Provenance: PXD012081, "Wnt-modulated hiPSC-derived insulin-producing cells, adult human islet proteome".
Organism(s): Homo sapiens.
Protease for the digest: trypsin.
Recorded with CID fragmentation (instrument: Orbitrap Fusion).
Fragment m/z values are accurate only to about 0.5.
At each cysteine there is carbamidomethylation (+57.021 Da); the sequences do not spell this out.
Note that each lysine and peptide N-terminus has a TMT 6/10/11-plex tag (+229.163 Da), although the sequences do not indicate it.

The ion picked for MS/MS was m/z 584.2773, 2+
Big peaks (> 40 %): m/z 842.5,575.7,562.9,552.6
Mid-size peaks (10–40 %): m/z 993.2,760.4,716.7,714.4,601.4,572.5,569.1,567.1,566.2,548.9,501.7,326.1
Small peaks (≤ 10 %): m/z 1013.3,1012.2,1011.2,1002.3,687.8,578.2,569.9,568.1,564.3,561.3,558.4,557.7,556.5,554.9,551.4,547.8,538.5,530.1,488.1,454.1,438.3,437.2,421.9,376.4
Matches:
#1 HAYLQCM(ox), probability 0.98
Elemental formula: C47[13C]4H79N12[15N]O14S2
Monoisotopic mass: 1166.5415 Da
Explained intensity: 39%
Cleavages seen: 4 of 6
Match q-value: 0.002
Source protein: Stalled ribosome sensor GCN1 (GCN1, Q92616)
Organism: Homo sapiens
Measured neutral mass: 1166.540 Da
Peptide ends: one end was not made by the enzyme
Annotation: y2 at 326.1, y3 at 454.1, y4 at 567.1, b3 at 601.4, b4 at 714.4, b5 at 842.5, b5++ at 421.9, b6 at 1002.3, y3-NH3 at 437.2, precursor-H2O++ at 575.7, y4 13C at 568.1